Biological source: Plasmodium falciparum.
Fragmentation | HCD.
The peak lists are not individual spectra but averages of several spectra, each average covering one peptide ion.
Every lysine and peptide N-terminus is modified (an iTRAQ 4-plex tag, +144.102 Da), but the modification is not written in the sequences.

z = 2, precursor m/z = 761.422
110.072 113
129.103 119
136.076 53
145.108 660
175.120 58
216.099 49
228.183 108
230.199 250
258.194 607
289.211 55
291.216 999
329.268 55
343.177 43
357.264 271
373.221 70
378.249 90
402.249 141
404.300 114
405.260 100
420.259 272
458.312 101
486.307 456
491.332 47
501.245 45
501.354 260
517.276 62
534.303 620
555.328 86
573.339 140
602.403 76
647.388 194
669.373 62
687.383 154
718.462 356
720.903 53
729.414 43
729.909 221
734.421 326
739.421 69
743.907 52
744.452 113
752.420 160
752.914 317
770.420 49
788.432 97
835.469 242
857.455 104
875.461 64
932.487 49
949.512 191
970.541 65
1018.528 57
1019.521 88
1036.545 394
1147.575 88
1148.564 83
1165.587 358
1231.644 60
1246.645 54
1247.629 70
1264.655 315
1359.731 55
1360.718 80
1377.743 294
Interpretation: LVESNTSINEK - 99%
Modifications: only the fixed ones
Annotated peaks:
mz,ion
145.108,whole tag
216.099,int NT
230.199,a1
258.194,b1
291.216,y1
329.268,a2
357.264,b2
402.249,y2-H2O
420.259,y2
458.312,a3
486.307,b3
517.276,y3-NH3
534.303,y3
555.328,b4-H2O
573.339,b4
647.388,y4
669.373,b5-H2O
687.383,b5
734.421,y5
752.420,precursor-H2O^2
752.914,precursor-NH3^2
770.420,b6-H2O
788.432,b6
835.469,y6
857.455,b7-H2O
875.461,b7
932.487,y7-NH3
949.512,y7
970.541,b8-H2O
1018.528,y8-H2O
1019.521,y8-NH3
1036.545,y8
1147.575,y9-H2O
1148.564,y9-NH3
1165.587,y9
1231.644,b10
1246.645,y10-H2O
1247.629,y10-NH3
1264.655,y10